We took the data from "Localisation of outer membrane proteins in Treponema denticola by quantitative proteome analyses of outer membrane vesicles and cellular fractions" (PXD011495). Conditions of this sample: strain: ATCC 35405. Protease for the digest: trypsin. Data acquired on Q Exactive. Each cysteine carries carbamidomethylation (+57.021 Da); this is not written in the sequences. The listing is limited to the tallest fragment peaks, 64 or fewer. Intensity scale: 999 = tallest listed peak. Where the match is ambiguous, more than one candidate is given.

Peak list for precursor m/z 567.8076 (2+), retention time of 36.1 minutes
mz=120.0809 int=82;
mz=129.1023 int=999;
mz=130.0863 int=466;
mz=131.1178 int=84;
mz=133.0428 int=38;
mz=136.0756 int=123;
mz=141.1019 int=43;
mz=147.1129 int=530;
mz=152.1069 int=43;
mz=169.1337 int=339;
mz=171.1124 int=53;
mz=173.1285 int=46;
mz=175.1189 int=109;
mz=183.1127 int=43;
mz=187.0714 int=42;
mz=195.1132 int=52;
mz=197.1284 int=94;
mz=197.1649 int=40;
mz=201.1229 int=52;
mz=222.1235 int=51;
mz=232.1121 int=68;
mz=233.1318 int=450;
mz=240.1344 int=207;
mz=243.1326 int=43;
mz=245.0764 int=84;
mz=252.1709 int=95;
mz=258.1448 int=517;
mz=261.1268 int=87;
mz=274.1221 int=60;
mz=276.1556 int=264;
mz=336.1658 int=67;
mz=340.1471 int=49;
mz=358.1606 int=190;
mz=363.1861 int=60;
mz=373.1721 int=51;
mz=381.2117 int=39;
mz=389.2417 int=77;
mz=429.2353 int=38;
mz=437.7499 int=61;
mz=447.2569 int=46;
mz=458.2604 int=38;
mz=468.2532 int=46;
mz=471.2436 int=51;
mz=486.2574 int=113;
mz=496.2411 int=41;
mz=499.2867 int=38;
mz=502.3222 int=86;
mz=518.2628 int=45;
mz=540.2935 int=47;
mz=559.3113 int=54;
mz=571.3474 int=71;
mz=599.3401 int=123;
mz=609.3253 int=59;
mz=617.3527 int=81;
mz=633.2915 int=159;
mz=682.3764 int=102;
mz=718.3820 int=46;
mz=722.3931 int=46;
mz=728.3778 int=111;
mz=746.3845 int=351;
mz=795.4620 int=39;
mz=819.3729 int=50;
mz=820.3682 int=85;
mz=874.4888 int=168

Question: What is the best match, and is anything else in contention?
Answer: M(+15.99)LKEDLIEK 0.99

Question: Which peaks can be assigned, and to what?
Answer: 129.1023: y1-H2O+ | 147.1129: y1+ | 258.1448: y2-H2O+ | 130.0863: y1-NH3+ | 233.1318: a2+ | 746.3845: b6+ | 276.1556: y2+ | 358.1606: int EDL | 874.4888: y7+ | 633.2915: b5+ | 599.3401: y5-H2O+ | 486.2574: int LKED | 728.3778: b6-H2O+ | 682.3764: b6-CH4SO+ | 197.1284: b2-CH4SO+ | 261.1268: b2+ | 502.3222: y4+ | 245.0764: int ED | 617.3527: y5+ | 389.2417: y3+ | 437.7499: y7++ | 373.1721: int KED | 471.2436: int EDLI | 718.3820: a6+ | 518.2628: b4+ | 243.1326: int IE | 795.4620: b7-CH4SO+ | 429.2353: y7-NH3++

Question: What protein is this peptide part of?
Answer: KaiC-like domain-containing protein (TDE_1050, Q73NV2), residues 1 to 9.

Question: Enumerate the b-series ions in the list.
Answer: b2, b4, b5 and b6.

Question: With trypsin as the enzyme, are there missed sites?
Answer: Yes: after K3 (1 in all).